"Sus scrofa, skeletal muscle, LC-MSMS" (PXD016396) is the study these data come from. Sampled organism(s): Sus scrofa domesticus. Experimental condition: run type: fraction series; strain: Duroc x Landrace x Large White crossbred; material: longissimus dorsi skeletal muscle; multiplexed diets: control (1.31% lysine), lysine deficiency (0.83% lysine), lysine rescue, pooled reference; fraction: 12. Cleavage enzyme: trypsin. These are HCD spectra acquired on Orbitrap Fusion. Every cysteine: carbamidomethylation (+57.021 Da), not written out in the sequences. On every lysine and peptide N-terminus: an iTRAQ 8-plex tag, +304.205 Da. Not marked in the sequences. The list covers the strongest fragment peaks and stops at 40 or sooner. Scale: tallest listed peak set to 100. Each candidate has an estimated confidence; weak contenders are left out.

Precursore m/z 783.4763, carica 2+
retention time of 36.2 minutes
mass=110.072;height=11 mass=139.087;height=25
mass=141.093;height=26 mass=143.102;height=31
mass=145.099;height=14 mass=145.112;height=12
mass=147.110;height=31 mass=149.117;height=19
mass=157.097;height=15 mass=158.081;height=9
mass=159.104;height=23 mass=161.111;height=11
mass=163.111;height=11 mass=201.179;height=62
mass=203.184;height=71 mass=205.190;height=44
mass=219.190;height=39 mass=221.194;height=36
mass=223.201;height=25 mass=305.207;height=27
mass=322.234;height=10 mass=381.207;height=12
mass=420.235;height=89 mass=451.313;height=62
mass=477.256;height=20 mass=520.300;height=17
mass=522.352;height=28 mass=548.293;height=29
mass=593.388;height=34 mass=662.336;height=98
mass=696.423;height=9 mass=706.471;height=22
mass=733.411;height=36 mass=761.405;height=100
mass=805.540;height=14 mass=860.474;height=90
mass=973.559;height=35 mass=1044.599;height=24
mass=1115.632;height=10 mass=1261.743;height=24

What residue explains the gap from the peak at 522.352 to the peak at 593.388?
Spacing 71.036 -> alanine (A), residue mass 71.037.

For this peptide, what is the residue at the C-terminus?
K = lysine.

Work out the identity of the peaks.
420.24 is b1; 451.31 is y1; 477.26 is b2; 520.30 is a3; 522.35 is y2; 548.29 is b3; 593.39 is y3; 662.34 is b4; 706.47 is y4; 733.41 is a5; 761.41 is b5; 805.54 is y5; 860.47 is b6; 973.56 is b7; 1044.60 is b8; 1115.63 is b9

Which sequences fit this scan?
DGANVVIAAK
Posterior probability: 0.99